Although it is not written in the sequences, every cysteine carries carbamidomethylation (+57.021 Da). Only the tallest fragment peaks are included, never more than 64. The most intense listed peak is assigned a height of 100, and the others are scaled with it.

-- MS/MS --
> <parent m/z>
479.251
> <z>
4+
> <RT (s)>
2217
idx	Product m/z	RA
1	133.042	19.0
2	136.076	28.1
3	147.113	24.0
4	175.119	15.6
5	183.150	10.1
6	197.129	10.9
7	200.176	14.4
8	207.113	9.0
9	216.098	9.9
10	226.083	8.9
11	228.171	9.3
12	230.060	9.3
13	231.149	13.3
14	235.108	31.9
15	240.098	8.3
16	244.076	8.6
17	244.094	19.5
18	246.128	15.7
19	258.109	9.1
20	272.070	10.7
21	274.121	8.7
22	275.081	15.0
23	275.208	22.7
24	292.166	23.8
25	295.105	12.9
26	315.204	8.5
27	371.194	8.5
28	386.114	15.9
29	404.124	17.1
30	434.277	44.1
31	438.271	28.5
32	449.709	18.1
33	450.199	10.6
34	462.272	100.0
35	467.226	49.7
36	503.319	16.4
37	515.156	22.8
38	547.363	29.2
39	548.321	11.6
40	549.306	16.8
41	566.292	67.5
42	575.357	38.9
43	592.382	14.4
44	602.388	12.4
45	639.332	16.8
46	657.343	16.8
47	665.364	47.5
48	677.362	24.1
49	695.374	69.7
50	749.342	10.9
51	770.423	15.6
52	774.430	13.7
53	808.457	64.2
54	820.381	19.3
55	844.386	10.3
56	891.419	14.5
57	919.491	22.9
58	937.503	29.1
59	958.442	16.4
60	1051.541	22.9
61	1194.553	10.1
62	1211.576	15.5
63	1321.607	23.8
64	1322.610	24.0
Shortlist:
  KVSFIQCNEIEQYKK, near certain
Modified residues: only the fixed ones
Monoisotopic mass: 1912.9717 Da
Matched intensity: 62%
Bond coverage: 12 of 14
Protein: Pyridine nucleotide-disulfide oxidoreductase (FUT82_17000, A0A0B7GSM5)
Location: 445-459
Interpreted peaks: 147.113 y1, 275.208 y2, 438.271 y3, 695.374 y5, 808.457 y6, 937.503 y7, 1051.541 y8, 1211.576 y9, 228.171 b2, 315.204 b3, 462.272 b4, 575.357 b5, 548.321 y4-H2O, 549.306 y4-NH3, 677.362 y5-H2O, 919.491 y7-H2O, 1194.553 y9-NH3, 1322.610 y10-NH3, 200.176 a2, 434.277 a4, 547.363 a5, 207.113 internal-SF-CO, 216.098 internal-NE-CO, 226.083 internal-NE-H2O, 235.108 internal-SF, 240.098 internal-EQ-H2O, 244.094 internal-NE, 258.109 internal-EQ, 275.081 internal-CN, 292.166 internal-YK, 371.194 internal-IEQ, 386.114 internal-CNE-H2O, 404.124 internal-CNE, 133.042 imm C(cam), 136.076 imm Y

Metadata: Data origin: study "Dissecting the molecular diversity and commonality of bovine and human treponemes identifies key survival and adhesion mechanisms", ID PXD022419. Sample conditions: organism: Treponema phagedenis; material: cell pellet. Protein cleavage by trypsin. Recorded on Q Exactive.